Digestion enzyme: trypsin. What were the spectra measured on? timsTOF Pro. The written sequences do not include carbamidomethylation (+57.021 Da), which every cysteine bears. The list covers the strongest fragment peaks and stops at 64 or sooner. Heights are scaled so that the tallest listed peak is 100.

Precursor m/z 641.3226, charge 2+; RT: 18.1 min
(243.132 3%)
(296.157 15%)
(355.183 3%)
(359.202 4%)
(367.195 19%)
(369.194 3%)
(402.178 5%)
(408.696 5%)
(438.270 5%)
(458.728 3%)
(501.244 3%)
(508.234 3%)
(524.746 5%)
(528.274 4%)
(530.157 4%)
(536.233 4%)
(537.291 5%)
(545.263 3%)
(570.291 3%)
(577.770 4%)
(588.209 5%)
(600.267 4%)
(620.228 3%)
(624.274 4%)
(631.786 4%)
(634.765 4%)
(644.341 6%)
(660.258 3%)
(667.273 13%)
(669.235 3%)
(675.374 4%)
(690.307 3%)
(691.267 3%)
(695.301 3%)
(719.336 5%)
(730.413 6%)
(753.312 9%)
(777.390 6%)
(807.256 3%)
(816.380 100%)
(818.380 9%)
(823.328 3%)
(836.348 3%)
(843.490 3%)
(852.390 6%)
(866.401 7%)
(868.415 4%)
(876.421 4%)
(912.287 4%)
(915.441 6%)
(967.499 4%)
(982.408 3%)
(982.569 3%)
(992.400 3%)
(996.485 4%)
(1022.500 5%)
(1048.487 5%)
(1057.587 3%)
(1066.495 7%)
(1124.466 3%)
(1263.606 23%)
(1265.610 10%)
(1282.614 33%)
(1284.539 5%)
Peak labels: 816.380 -> y8, 367.195 -> b4, 296.157 -> b3, 915.441 -> y9, 408.696 -> y8++, 719.336 -> y7, 359.202 -> y3, 545.263 -> y5
First choice: (-17.03)-QLAAVPSSADPSR (confidence 0.99)
Modified residues: cyclisation to pyroglutamate on the N-terminus; Elemental formula: C54H88N16O20; Calculated mass: 1280.6361 Da; Cleavages seen: 6 of 12; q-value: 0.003; Order not fixed by the main ion series: Q1-A3, A9-D10, P11-R13